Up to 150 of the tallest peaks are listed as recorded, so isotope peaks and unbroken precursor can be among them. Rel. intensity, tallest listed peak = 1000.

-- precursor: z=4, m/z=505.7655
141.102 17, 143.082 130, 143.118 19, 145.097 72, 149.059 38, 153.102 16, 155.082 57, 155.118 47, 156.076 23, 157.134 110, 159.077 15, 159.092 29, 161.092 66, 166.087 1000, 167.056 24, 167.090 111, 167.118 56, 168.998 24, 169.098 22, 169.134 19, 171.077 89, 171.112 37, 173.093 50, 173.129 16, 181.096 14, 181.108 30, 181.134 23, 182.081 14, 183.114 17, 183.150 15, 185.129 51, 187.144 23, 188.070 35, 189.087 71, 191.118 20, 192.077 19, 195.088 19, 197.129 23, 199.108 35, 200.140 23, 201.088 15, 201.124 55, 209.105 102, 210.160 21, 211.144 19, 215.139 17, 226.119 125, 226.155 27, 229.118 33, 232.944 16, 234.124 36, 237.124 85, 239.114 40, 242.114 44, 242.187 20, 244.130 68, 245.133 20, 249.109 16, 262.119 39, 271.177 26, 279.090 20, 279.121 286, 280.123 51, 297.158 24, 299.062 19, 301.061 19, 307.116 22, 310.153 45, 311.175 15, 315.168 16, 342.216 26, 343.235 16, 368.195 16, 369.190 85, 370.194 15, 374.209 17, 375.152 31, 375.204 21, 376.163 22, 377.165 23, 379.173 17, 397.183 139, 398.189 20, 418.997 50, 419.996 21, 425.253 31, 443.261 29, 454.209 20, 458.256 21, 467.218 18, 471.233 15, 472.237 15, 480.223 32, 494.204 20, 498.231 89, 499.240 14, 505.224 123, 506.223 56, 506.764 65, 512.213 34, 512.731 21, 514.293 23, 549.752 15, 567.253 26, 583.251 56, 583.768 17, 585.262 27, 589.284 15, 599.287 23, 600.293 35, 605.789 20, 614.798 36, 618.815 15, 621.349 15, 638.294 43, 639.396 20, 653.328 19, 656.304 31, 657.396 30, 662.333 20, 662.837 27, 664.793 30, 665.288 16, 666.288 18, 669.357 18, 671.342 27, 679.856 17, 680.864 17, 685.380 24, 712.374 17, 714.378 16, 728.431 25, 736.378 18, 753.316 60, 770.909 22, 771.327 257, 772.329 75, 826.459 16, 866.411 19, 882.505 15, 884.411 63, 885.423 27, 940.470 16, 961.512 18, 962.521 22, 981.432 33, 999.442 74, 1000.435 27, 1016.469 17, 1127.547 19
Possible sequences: {"STAHTSADIDKTIKAAATAF": "99%"}
Modifications: none
Precursor mass error: +2.8 ppm
Cleavages seen: 14 of 19
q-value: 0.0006
Protein match: Glutamate-1-semialdehyde 2,1-aminomutase (hemL, A0A0K2GJ57)
Protein positions: 405-424
Measured neutral mass: 2019.033 Da
Ion assignments:
143.082 → int AA
145.097 → int TA-CO
155.082 → int TA-H2O
159.077 → int SA
161.092 → a2
166.087 → y1
167.090 → y1 13C
171.077 → b2-H2O
173.093 → int TA
181.108 → int AH-CO
187.144 → int TI-CO
189.087 → b2
197.129 → int TI-H2O
200.140 → int KA
201.124 → int DI-CO
209.105 → int AH
215.139 → int TI
229.118 → int DI
237.124 → y2
239.114 → int HT
242.114 → b3-H2O
242.187 → int IK
244.130 → int DK
245.133 → int DK 13C
271.177 → int KAA
310.153 → int TAH
315.168 → int AAAT
342.216 → int KAAA
343.235 → int KTI
369.190 → a4
370.194 → a4 13C
375.152 → int TSAD
377.165 → b8-H2O(2+)
379.173 → b4-H2O
397.183 → b4
398.189 → b4 13C
480.223 → b5-H2O
498.231 → b5
567.253 → b6-H2O
585.262 → b6
605.789 → b12-H2O(2+)
614.798 → b12(2+)
638.294 → b7-H2O
656.304 → b7
662.333 → b13-H2O(2+)
662.837 → b13-NH3(2+)
671.342 → b13(2+)
753.316 → b8-H2O
770.909 → b15(2+)
771.327 → b8
772.329 → b8 13C
866.411 → b9-H2O
884.411 → b9
885.423 → b9 13C
981.432 → b10-H2O
999.442 → b10
1127.547 → b11

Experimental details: Material from Nitrospira moscoviensis was analysed. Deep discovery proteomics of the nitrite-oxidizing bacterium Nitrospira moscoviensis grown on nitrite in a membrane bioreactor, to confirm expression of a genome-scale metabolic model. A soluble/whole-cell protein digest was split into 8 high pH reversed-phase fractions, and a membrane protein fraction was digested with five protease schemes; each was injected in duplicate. Sample conditions: strain: M-1; genome: NZ_CP011801.1; material: cells; medium: NOB mineral salts medium with nitrite; setting: membrane bioreactor, steady state; extract: membrane protein fraction (DDM solubilised). Proteolysis was carried out with chymotrypsin. The spectra were recorded on Q Exactive.